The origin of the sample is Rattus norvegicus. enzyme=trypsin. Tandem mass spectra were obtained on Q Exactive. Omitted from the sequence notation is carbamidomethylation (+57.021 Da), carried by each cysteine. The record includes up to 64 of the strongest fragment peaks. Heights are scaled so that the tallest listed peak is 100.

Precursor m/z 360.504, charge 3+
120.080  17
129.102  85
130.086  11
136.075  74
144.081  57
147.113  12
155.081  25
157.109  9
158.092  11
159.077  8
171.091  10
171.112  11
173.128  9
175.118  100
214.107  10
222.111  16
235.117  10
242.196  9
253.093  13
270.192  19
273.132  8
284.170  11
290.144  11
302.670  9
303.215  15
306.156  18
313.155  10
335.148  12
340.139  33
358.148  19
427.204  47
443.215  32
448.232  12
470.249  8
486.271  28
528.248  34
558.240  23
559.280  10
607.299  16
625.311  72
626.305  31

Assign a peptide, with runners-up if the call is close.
{"PGYHPTHDR": 0.99}

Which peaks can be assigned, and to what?
136.075 → Y immonium
155.081 → b2
157.109 → y1-H2O
158.092 → y1-NH3
175.118 → y1
214.107 → y3²⁺
235.117 → internal-HP
253.093 → internal-HD
290.144 → y2
313.155 → y5²⁺
358.148 → internal-GYH
427.204 → y3
528.248 → y4
607.299 → y5-H2O
625.311 → y5